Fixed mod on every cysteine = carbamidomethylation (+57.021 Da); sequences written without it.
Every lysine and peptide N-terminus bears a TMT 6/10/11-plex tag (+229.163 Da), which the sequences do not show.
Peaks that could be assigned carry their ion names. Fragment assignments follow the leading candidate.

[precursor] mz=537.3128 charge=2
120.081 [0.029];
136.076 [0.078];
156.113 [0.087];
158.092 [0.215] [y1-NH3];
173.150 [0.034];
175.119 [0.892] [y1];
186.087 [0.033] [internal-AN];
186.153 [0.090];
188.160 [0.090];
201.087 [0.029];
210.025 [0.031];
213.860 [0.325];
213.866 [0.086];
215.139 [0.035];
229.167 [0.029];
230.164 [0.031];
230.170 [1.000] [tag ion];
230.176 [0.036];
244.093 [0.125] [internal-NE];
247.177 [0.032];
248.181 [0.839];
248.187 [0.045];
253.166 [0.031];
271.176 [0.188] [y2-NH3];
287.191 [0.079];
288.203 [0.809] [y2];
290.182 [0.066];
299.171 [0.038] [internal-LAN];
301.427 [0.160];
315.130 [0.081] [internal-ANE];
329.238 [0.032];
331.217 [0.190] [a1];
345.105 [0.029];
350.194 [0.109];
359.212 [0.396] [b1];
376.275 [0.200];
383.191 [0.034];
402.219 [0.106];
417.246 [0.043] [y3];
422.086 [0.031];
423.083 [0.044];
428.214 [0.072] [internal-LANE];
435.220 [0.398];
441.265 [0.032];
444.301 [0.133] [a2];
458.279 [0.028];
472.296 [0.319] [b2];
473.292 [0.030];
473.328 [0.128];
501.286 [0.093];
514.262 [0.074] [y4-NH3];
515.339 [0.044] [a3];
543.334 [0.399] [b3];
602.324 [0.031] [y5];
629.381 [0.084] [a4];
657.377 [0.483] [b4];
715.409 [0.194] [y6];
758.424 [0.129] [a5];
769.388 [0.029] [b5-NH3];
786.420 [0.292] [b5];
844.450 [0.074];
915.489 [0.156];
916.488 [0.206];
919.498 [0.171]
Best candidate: ELANEIR (very likely, 90%); else ELANELR (long shot, 10%)
The sequence fits with Ile and with Leu.
Monoisotopic mass: 1072.6080 Da
Precursor mass error: +2.9 ppm
Share of listed intensity explained: 60%
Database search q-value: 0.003

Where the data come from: Derived from Mus musculus. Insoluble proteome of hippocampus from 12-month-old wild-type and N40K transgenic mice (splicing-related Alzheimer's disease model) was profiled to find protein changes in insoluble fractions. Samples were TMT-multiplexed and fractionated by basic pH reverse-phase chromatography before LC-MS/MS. The protein sample was treated with trypsin for digestion. The instrument was Q Exactive HF, and the fragmentation method was HCD.